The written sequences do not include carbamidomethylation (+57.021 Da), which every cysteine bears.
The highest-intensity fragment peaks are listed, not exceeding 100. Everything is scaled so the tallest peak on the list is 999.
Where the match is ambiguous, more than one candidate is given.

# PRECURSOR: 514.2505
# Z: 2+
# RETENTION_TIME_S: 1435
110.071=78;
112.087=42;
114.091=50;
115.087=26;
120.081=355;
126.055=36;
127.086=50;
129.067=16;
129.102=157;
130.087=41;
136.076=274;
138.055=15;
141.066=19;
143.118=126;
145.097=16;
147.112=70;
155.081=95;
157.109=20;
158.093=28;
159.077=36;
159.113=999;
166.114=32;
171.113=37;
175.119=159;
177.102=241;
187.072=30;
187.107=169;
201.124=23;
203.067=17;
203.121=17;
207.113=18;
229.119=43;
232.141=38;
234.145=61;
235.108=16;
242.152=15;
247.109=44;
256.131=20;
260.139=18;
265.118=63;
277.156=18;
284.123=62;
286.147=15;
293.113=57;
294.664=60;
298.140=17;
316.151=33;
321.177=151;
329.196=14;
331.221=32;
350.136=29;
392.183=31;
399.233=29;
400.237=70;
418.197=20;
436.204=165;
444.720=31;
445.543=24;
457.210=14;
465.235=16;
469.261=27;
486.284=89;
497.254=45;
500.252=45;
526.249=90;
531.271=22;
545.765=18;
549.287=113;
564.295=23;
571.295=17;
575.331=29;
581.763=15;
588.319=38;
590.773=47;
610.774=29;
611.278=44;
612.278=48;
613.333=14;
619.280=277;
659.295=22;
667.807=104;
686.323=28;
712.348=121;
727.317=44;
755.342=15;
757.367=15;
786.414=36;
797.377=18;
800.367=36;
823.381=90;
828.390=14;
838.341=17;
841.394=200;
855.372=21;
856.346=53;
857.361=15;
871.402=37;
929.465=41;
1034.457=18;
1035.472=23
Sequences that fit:
  SVEYLDSSK | 99%
Elemental formula: C44H70N10O18 | Theoretical neutral mass: 1026.4870 Da | Mass error: -0.5 ppm | Intensity explained: 42% | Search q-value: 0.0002 | Species: Homo sapiens | Observed mass: 1026.486 Da | Stretches of unproven order: S1-V2
Fragment assignments:
* 159.113 = a2
* 136.076 = Y immonium
* 841.394 = y7
* 187.107 = b2
* 436.204 = y4
* 129.102 = y1-H2O
* 321.177 = y3
* 712.348 = y6
* 549.287 = y5
* 823.381 = y7-H2O
* 147.112 = y1
* 234.145 = y2
* 130.087 = y1-NH3
* 316.151 = b3
* 392.183 = int VEY
* 531.271 = y5-H2O
* 418.197 = y4-H2O
* 298.140 = b3-H2O

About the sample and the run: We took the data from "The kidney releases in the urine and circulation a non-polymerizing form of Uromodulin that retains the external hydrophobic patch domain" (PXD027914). The sample comes from Homo sapiens. Experimental condition: material: urine; method: Orbitrap Exploris 480, FAIMS 3 compensation voltages, 180 min gradient. The proteins underwent trypsin digestion. Ion dissociation was performed by HCD.